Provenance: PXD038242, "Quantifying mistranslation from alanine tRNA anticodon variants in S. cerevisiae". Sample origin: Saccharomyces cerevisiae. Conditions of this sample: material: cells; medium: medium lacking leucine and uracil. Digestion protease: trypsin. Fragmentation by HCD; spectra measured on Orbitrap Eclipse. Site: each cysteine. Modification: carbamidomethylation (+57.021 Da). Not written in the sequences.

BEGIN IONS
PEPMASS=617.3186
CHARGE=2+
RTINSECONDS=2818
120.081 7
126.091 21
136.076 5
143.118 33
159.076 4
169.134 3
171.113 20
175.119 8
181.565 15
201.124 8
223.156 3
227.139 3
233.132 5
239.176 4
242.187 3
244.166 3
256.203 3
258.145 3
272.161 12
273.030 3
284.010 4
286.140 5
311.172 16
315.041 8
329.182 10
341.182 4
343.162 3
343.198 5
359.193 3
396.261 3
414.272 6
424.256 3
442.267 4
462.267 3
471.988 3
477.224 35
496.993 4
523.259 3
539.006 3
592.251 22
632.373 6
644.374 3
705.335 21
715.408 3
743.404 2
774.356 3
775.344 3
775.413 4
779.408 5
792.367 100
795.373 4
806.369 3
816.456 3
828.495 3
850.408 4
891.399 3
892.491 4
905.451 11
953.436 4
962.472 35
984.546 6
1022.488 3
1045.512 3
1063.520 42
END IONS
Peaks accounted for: 175.119: y1 +R | 477.224: y4 +GMN | 592.251: y5 +D | 705.335: y6 +L | 792.367: y7 +S | 905.451: y8 +I | 962.472: y9 +G | 1063.520: y10 +T | 171.113: b2 +AV | 272.161: b3 +T | 329.182: b4 +G | 442.267: b5 +I | 774.356: y7-H2O | 775.344: y7-NH3 | 1045.512: y10-H2O | 523.259: y10-H2O^2 | 311.172: b4-H2O | 424.256: b5-H2O | 143.118: a2 | 244.166: a3 | 414.272: a5 | 159.076: internal TG | 201.124: internal VT | 258.145: internal VTG | 286.140: internal LDG | 359.193: internal TGIS
Possible identities: {"AVTGISLDGMNR": "confident, 99%"}
Modified residues: none
Molecular formula: C50H88N16O18S
Calculated mass: 1232.6183 Da
Bonds covered: 8 of 11
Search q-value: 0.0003
From protein: U3 small nucleolar RNA-associated protein 21 (UTP21, Q06078)
Protein positions: 504-515
Protein's organism: Saccharomyces cerevisiae
Precursor neutral mass: 1232.623 Da
Stretches of unproven order: A1-V2, G9-N11